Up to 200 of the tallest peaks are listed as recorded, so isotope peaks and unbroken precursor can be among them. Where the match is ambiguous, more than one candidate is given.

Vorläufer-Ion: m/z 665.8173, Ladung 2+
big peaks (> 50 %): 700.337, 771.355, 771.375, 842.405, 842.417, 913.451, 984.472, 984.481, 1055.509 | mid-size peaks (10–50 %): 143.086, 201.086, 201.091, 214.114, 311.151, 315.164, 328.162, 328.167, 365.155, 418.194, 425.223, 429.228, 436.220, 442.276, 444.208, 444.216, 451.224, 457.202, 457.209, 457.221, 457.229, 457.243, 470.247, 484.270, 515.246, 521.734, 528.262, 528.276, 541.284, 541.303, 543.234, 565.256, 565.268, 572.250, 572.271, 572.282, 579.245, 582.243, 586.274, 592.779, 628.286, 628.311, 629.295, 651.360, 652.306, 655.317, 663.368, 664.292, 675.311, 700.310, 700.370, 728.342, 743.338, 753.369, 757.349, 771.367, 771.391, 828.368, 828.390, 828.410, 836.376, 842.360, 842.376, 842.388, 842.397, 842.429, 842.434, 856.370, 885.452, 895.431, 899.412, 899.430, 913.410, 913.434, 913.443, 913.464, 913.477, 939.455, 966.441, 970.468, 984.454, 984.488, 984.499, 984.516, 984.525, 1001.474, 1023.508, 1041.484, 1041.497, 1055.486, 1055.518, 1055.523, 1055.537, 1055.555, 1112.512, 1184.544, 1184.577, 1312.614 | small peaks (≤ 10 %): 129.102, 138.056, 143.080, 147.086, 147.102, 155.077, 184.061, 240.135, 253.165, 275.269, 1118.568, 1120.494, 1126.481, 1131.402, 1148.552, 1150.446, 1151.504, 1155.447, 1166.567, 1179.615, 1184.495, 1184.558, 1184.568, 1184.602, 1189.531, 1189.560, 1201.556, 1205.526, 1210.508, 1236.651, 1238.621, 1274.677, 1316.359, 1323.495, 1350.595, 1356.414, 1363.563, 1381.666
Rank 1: KDEAAGGAAAAAAEAG, 99%
Formula: C53H87N17O23 | Calculated monoisotopic mass: 1329.6161 Da | Mass error: +3.0 ppm | Intensity explained: 17% | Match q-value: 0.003 | Protein match: Myristoylated alanine-rich C-kinase substrate (MARCKS, P29966) | Residues: 193-208 | Taxon: Homo sapiens | Stretches of unproven order: K1-A4, A15-G16
Fragment ions:
mz,ion
214.11,internal AAA
418.19,y5
444.21,b4
457.22,b11^2
515.25,b5
528.26,b13^2
572.27,b6
592.78,b14^2
629.30,b7
771.37,b9
842.40,b10
885.45,a11
895.43,b11-18
913.43,b11
984.47,b12
1055.51,b13
1184.54,b14

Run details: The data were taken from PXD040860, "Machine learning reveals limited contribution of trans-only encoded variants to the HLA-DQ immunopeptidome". In terms of species, the sample is from Homo sapiens. HLA-DQ affinity purification with SPVL3 antibody from cell pellets, acid elution, offline C18 RP-HPLC fractionation at pH 2 (2-min fractions), with iRT peptides added; nanoLC C18 gradient, TripleTOF 5600, positive mode IDA with CID. Experimental condition: run type: fraction series; strain: IHW09043; material: HLA-homozygous B lymphoblastoid cells; medium: RPMI with 15% fetal bovine serum and sodium pyruvate; extract: HLA-DQ-bound peptides (SPVL3 antibody affinity eluate); fraction: RP-HPLC fraction 15. A protease was not used on the sample before the peptides were measured. Acquired on TripleTOF 5600.